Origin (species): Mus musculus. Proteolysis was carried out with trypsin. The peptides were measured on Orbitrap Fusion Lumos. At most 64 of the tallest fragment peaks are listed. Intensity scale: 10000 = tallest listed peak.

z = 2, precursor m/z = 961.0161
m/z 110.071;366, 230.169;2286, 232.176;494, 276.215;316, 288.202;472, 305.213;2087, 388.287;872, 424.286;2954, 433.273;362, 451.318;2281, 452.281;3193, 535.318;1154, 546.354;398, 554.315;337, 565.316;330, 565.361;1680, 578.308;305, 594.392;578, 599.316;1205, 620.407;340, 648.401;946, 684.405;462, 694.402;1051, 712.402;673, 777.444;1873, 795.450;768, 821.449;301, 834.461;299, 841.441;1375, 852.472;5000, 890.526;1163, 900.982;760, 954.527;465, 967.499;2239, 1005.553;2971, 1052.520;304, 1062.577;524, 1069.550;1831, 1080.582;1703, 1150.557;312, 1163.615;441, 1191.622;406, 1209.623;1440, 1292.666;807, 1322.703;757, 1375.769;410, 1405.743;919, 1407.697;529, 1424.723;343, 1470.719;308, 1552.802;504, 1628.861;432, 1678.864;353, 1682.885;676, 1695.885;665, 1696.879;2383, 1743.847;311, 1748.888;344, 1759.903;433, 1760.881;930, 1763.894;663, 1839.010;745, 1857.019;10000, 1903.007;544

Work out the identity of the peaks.
| m/z | ion |
|---|---|
| 451.318 | y1 |
| 565.361 | y2 |
| 694.402 | y3 |
| 795.450 | y4 |
| 852.472 | y5 |
| 967.499 | y6 |
| 1080.582 | y7 |
| 1209.623 | y8 |
| 1322.703 | y9 |
| 452.281 | b1 |
| 599.316 | b2 |
| 712.402 | b3 |
| 841.441 | b4 |
| 954.527 | b5 |
| 1069.550 | b6 |
| 777.444 | y4-18 |
| 834.461 | y5-18 |
| 1062.577 | y7-18 |
| 1191.622 | y8-18 |
| 1405.743 | y10-64 |
| 535.318 | b2-64 |
| 648.401 | b3-64 |
| 890.526 | b5-64 |
| 1005.553 | b6-64 |
| 1163.615 | b8-64 |
| 1292.666 | b9-64 |
| 424.286 | a1 |
| 684.405 | a3 |
| 305.213 | tag ion |

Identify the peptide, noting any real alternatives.
(+304.21)-FM(+15.99)IELDGTENK(+304.21)
Confidence: very high, 99%

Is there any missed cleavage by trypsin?
Missed sites: 0.

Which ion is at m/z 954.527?
That's b5 at m/z 954.527, in other words the first 5 residues (FMIEL), charge 1+.

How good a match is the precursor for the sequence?
Calculation gives m/z 961.0153, hence an error of +0.9 ppm.

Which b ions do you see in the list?
b1, b2, b3, b4, b5 and b6.